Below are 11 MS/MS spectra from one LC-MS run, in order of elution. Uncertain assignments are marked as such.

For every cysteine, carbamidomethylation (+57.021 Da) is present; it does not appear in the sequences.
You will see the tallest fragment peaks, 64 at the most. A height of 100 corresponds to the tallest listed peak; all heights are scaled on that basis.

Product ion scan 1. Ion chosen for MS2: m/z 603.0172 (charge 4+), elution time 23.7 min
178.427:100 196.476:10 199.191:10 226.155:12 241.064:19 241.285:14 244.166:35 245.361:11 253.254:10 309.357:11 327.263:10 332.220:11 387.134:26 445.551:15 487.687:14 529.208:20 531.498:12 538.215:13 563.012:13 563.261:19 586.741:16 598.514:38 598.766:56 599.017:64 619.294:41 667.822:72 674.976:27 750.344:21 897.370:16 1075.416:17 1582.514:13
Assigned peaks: 226.16 y2-H2O+, 244.17 y2+, 387.13 b3+, 445.55 y11+++, 487.69 b8++, 529.21 b9-H2O++, 538.22 b9++, 563.01 y19++++, 563.26 y19++++ isotope, 586.74 b10++, 598.51 p-H2O++++, 598.77 p-NH3++++, 599.02 p-NH3++++ isotope, 619.29 y10++, 667.82 y11++, 674.98 y17+++, 750.34 y19+++, 1075.42 b9+
Shortlist:
#1 CPEPKSCDTPPPCPRCPEPK - 0.90
Theoretical neutral mass: 2408.0381 Da
Residues whose order the peaks leave open: P2-E3, P4-D8, P11-E18, P19-K20

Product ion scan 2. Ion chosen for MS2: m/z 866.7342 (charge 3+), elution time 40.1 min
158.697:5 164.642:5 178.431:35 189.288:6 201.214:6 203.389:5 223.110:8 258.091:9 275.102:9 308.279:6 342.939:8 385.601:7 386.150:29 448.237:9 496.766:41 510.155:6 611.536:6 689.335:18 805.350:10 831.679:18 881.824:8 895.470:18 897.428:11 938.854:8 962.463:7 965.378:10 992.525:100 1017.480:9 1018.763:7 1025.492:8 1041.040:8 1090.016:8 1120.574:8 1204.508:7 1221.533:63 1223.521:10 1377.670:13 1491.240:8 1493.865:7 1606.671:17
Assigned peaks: 258.09 PC internal, 275.10 b2-H2O+, 386.15 QPC internal, 448.24 y8++, 496.77 y9++, 689.34 y12++, 805.35 b6+, 895.47 y8+, 897.43 y15++, 965.38 b7+, 992.53 y9+, 1025.49 y17++, 1120.57 y10+, 1204.51 b9-NH3+, 1221.53 b9+, 1377.67 y12+, 1606.67 b12+
Shortlist:
#1 [Acetyl]-SYQQQQCKQPCQPPPVCPTPK - 0.90
Theoretical neutral mass: 2597.1825 Da
Residues whose order the peaks leave open: S1-Q4, K8-Q9, P10-C11, P14-K21

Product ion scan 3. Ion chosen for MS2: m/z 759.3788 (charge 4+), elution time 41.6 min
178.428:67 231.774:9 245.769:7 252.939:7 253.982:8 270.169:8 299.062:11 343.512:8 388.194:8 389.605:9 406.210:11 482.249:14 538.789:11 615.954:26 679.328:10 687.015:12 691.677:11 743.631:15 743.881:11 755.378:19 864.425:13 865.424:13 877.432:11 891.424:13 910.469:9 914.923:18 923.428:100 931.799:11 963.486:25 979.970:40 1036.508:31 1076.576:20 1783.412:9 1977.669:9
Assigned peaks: 388.19 b4-H2O+, 406.21 b4+, 482.25 b10++, 538.79 b11++, 615.95 y16+++, 755.38 b22+++, 864.43 b9+, 865.42 b9+ isotope, 891.42 y16-CH4SO++, 914.92 y16-NH3++, 923.43 y16++, 963.49 b10+, 979.97 y17++, 1036.51 y18++, 1076.58 b11+
Shortlist:
#1 GGKYAATSQVLLPSKDVM[Oxidation]QGTDEHVVCK - 0.60

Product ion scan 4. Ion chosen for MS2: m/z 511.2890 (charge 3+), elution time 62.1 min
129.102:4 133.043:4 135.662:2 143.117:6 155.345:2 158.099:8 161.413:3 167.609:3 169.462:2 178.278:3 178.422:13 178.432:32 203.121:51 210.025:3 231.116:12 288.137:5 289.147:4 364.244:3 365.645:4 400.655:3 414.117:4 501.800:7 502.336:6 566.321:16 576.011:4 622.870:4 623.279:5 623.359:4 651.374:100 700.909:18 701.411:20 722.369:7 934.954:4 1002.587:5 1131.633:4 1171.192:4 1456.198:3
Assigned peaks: 203.12 a2+, 231.12 b2+, 288.14 b3+, 501.80 y9++, 502.34 y4+, 566.32 y10++, 622.87 y11++, 651.37 y12++, 700.91 y13++, 701.41 y13++ isotope, 1002.59 y9+, 1131.63 y10+
Shortlist:
#1 MVGLEGSDKLTILR - 0.90
Theoretical neutral mass: 1530.8440 Da
Residues whose order the peaks leave open: G6-L10, T11-R14

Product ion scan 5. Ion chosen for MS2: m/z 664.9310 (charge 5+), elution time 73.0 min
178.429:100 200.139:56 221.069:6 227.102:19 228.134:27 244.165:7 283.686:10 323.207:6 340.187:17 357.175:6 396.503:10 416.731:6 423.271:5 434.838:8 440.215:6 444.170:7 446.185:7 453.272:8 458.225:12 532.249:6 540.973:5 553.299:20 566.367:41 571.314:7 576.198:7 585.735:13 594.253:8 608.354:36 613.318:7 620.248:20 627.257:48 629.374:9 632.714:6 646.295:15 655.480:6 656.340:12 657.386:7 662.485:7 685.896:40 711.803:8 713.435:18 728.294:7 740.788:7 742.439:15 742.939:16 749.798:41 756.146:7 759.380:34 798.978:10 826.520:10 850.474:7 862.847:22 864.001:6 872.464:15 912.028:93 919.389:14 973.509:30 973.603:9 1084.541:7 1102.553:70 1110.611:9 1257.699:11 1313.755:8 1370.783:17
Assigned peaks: 228.13 LGG internal, 244.17 y2+, 283.69 y5++, 323.21 PPK internal, 340.19 PEL internal, 434.84 b10+++, 453.27 PELL internal, 566.37 y5+, 608.35 y17+++, 657.39 y12++, 685.90 y13++, 713.44 y6+, 742.44 y14++, 742.94 y14++ isotope, 749.80 b12++, 798.98 y15++, 826.52 y7+, 862.85 b14++, 912.03 y17++, 919.39 b15++, 1313.76 y12+, 1370.78 y13+
Shortlist:
#1 CPTCPTCHKCPVPELLGGPSVFIFPPKPK - 0.90
Theoretical neutral mass: 3319.6378 Da
Residues whose order the peaks leave open: C1-C10, P11-V12, P13-E14, G18-F22, P25-K27, P28-K29

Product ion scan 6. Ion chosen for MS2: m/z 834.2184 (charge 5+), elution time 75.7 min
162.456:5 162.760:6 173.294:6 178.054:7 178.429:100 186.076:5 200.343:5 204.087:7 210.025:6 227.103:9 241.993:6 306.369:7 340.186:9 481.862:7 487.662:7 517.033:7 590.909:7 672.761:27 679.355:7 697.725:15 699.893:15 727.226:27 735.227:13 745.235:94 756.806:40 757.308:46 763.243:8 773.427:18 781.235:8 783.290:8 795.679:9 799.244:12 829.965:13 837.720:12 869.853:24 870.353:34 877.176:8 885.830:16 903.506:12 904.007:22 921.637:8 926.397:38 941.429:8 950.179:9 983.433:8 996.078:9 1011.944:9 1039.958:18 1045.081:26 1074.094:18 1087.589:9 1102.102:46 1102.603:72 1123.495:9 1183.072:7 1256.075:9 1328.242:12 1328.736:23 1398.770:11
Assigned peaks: 340.19 PEL internal, 672.76 b11++, 699.89 y12++, 756.81 b13++, 757.31 b13++ isotope, 773.43 y13++, 829.97 y14++, 869.85 b15++, 870.35 b15++ isotope, 885.83 y24+++, 903.51 y15++, 904.01 y15++ isotope, 926.40 b16++, 1039.96 b19++, 1045.08 y18++, 1102.10 y20++, 1102.60 y20++ isotope, 1123.50 b21-NH3++, 1328.24 y24++, 1328.74 y24++ isotope, 1398.77 y12+
Shortlist:
#1 SCDKTHTCPPCPAPELLGGPSVFLFPPKPKDTLM[Oxidation]ISR - 0.90
Theoretical neutral mass: 4166.0461 Da
Residues whose order the peaks leave open: S1-C11, P12-A13, P14-E15, P20-V22, P26-R37

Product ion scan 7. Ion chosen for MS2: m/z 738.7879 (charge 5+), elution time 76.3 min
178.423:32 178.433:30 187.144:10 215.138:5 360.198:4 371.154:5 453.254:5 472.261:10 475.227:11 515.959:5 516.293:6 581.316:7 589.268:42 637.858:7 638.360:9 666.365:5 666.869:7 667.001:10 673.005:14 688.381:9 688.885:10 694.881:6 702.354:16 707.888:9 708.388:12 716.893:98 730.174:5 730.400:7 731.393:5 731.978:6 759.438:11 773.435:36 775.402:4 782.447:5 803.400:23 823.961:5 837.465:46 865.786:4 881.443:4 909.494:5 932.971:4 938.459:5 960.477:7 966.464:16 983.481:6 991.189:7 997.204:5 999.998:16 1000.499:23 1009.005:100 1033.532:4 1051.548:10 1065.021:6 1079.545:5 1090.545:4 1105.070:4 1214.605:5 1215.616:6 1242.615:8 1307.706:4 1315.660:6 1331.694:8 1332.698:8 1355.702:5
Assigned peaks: 187.14 a2+, 215.14 b2+, 360.20 y3+, 371.15 PGTD internal, 475.23 y4+, 515.96 b14+++, 516.29 b14+++ isotope, 581.32 b10++, 589.27 y5+, 637.86 b11++, 638.36 b11++ isotope, 673.01 y17+++, 688.38 b12++, 688.89 b12++ isotope, 702.35 y6+, 707.89 b13-H2O++, 708.39 b13-H2O++ isotope, 716.89 b13++, 773.44 b14++, 803.40 y7+, 837.47 b15++, 881.44 y14++, 960.48 y16++, 966.46 y8+, 1000.00 y17-H2O++, 1000.50 y17-NH3++, 1009.01 y17++, 1079.55 y9+, 1242.62 y10+, 1355.70 y11+
Shortlist:
#1 TIKPDVRSYTITGLQPGTDYKIYLYTLNDNAR - 0.99
Theoretical neutral mass: 3688.9101 Da
Residues whose order the peaks leave open: T1-I2, K3-T10, G17-T18, D19-K21, N30-R32

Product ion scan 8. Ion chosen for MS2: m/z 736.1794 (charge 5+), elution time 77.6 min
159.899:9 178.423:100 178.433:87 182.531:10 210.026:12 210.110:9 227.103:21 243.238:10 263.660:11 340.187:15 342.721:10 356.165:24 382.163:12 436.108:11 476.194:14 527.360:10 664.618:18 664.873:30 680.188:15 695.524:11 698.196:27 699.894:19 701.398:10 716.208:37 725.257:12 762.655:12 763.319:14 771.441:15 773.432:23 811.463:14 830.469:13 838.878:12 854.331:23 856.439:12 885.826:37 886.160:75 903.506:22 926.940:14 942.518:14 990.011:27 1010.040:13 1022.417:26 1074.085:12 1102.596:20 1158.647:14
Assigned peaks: 476.19 b8++, 699.89 y12++, 773.43 y13++, 854.33 b7+, 885.83 y24+++, 886.16 y24+++ isotope, 903.51 y15++, 1022.42 b9+, 1158.65 y21++
Shortlist:
#1 THTCPPCPAPELLGGPSVFLFPPKPKDTLM[Oxidation]ISR - 0.60

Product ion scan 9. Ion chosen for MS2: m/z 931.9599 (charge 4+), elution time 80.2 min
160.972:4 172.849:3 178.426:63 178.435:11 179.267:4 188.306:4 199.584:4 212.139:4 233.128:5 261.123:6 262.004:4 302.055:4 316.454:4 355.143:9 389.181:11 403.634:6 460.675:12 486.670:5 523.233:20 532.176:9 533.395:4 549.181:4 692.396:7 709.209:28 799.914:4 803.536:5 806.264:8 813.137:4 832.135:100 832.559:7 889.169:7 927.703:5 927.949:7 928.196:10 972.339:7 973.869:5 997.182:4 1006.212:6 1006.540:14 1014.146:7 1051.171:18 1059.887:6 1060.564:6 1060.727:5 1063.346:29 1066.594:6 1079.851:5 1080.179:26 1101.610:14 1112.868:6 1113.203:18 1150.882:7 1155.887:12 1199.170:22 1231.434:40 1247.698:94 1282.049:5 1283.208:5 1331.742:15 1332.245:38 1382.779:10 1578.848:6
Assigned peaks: 355.14 CPP internal, 523.23 PPCPA internal, 549.18 b4+, 709.21 b5+, 806.26 b6+, 832.14 y23+++, 927.70 p-NH3++++, 927.95 p-NH3++++ isotope, 928.20 p-NH3++++ 2nd isotope, 1006.21 y28+++, 1006.54 y28+++ isotope, 1063.35 b8+, 1199.17 y22++, 1231.43 b10+, 1247.70 y23++, 1283.21 y24++, 1331.74 y25++, 1332.25 y25++ isotope, 1382.78 y12+
Shortlist:
#1 CCVECPPCPAPPVAGPSVFLFPPKPKDTLMISR - 0.90
Theoretical neutral mass: 3723.8108 Da
Residues whose order the peaks leave open: C1-E4, P7-C8, P12-F21, P22-R33

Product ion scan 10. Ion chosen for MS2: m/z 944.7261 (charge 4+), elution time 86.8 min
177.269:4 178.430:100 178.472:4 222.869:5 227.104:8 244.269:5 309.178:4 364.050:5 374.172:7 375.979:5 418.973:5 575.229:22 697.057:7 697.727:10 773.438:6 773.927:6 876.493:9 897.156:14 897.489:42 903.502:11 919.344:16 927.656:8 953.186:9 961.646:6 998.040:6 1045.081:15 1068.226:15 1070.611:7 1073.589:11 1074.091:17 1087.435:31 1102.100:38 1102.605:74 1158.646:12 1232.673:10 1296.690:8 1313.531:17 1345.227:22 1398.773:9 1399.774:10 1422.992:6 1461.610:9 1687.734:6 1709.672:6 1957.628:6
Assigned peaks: 309.18 y5-H2O++, 374.17 PEF internal, 575.23 b5+, 697.06 y18+++, 773.44 y13++, 897.16 y24+++, 897.49 y24+++ isotope, 903.50 y15++, 919.34 b8+, 953.19 y26+++, 1045.08 y18++, 1073.59 y19++, 1074.09 y19++ isotope, 1087.44 b10+, 1102.10 y20++, 1102.61 y20++ isotope, 1158.65 y21++, 1296.69 y23++, 1313.53 b12+, 1345.23 y24++, 1398.77 y12+, 1399.77 y12+ isotope, 1687.73 b16+
Shortlist:
#1 YGPPCPSCPAPEFLGGPSVFLFPPKPKDTLM[Oxidation]ISR - 0.90
Theoretical neutral mass: 3774.8612 Da
Residues whose order the peaks leave open: Y1-C5, P6-C8, P9-A10, P17-V19, F20-L21, P23-R34

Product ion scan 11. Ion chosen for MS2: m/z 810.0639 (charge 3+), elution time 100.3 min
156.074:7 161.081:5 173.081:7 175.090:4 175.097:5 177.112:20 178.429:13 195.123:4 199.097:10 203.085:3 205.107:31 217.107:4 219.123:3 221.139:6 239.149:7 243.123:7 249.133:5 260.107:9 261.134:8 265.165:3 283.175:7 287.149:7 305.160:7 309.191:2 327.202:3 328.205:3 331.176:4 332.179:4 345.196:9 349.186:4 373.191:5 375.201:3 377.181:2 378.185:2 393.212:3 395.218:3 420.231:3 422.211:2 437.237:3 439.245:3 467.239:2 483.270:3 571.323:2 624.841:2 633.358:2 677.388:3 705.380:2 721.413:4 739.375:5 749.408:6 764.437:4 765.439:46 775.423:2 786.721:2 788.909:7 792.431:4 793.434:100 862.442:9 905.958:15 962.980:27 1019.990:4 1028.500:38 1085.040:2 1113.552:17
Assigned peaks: 175.09 a2+, 203.09 b2+, 260.11 b3+, 345.20 a4+, 373.19 b4+, 624.84 y11++, 739.38 y13++, 788.91 y14++, 862.44 y15++, 905.96 y16++, 962.98 y17++, 1019.99 y18-NH3++, 1028.50 y18++, 1085.04 y19++, 1113.55 y20++
Shortlist:
#1 AMGIMNSFVNDIFERIAGEASR - 0.90
Theoretical neutral mass: 2427.1675 Da
Residues whose order the peaks leave open: A1-M2, N10-D11, I12-R22

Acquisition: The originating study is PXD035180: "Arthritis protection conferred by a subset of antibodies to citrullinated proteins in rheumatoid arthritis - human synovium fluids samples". The sample material stems from Homo sapiens. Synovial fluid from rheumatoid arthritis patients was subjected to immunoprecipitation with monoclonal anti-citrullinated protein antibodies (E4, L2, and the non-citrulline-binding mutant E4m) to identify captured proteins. Sample conditions: material: synovial fluid, immunoprecipitated; clinical group: rheumatoid arthritis. Cleavage enzyme: trypsin. Fragmentation by HCD; spectra measured on Orbitrap Fusion Lumos.